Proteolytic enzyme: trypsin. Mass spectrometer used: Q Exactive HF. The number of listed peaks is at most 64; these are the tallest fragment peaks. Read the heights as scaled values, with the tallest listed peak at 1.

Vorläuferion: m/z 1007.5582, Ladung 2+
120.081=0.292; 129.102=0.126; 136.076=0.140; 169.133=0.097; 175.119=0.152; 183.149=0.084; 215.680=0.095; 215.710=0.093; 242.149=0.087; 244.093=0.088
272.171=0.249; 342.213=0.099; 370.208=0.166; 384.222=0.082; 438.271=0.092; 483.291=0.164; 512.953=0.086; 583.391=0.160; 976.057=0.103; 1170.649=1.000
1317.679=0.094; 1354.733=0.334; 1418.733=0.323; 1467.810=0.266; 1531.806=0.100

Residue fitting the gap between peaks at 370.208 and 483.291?
Observed difference: 113.083. Matching residue: leucine or isoleucine (L/I). Residue mass: 113.084.

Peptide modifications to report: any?
Yes, it bears oxidation on M9.

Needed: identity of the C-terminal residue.
R, arginine.

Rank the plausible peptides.
AAVGALITM(ox)PEFVDVIVPR
Confidence in the match: 99%
Other candidates: none in contention

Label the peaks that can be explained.
* 175.119 = y1
* 272.171 = y2
* 583.391 = y5
* 1170.649 = y10
* 1317.679 = y11
* 1418.733 = y12
* 1531.806 = y13
* 242.149 = b3
* 370.208 = b5
* 483.291 = b6
* 1354.733 = y12-CH4SO
* 1467.810 = y13-CH4SO
* 342.213 = a5
* 120.081 = F immonium